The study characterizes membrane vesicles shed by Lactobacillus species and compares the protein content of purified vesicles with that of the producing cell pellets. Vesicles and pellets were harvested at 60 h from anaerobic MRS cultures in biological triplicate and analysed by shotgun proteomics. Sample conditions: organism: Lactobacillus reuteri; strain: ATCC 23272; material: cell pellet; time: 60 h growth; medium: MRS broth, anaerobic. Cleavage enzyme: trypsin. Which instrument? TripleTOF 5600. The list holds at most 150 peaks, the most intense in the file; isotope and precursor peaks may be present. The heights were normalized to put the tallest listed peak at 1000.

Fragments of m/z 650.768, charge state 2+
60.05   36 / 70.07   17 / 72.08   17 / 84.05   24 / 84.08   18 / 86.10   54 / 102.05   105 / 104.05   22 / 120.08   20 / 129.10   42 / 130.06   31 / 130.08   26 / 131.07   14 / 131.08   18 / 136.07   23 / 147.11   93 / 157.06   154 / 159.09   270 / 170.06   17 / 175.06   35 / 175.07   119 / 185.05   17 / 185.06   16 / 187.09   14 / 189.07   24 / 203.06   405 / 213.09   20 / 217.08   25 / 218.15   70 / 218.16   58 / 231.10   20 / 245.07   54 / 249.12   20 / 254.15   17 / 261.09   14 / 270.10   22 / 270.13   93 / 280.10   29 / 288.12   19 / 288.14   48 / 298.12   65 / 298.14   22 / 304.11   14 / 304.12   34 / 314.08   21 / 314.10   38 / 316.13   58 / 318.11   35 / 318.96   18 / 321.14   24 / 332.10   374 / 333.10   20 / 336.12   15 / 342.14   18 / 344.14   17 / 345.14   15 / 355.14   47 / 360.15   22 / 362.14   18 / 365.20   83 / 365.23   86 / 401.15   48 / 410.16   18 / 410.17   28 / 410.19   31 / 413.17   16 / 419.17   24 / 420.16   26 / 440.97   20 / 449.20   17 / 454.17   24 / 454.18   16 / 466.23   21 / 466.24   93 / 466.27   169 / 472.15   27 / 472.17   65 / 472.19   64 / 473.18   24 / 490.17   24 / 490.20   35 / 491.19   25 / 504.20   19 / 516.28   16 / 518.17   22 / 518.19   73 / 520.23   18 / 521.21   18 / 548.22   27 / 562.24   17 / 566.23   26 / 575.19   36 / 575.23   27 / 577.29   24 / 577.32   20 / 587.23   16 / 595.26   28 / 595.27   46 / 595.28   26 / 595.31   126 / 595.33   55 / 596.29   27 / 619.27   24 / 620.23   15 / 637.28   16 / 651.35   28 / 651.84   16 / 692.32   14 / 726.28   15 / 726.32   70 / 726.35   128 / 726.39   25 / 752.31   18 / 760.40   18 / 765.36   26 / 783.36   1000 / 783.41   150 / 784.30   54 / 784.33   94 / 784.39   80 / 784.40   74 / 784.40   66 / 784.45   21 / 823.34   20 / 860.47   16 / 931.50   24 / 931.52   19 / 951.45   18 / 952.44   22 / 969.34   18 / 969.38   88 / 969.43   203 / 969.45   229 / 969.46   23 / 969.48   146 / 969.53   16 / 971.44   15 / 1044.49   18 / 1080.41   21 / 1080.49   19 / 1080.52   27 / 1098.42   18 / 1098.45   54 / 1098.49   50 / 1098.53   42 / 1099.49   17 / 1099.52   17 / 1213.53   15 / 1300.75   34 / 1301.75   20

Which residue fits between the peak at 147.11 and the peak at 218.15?
For a gap of 71.04, the match is alanine (A), with residue mass 71.04.

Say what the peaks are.
y1 = 147.11, y2 = 218.15, y3 = 365.23, y4 = 466.27, y5 = 595.31, y6 = 726.35, y7 = 783.36, y8 = 969.45, y9 = 1098.49, y10 = 1213.53, b2 = 203.06, b3 = 332.10, b4 = 518.19, b5 = 575.23, y1-H2O = 129.10, y1-NH3 = 130.08, y5-H2O = 577.29, y7-H2O = 765.36, y8-H2O = 951.45, y8-NH3 = 952.44, y9-H2O = 1080.52, b2-H2O = 185.06, b3-H2O = 314.10, a1 = 60.05, a2 = 175.07, a3 = 304.12, int. GM = 189.07, int. ET-H2O = 213.09, int. DE-CO = 217.08, int. ET = 231.10, int. DE = 245.07, int. TF = 249.12, int. ME = 261.09, int. EW-CO = 288.14, int. EW-H2O = 298.12, int. EW = 316.13, int. GME = 318.11, int. MET = 362.14, int. ETFA = 449.20, imm E-H2O = 84.05, imm K-NH3 = 84.08, imm E = 102.05, imm M = 104.05, imm F = 120.08, imm W = 159.09, y9 isotope = 1099.49

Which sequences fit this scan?
SDEWGMETFAK
Conf.: very high

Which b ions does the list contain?
b2, b3, b4 and b5.

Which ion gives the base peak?
The signal at m/z 783.36 is annotated y7: the last 7 residues (GMETFAK), charge 1+.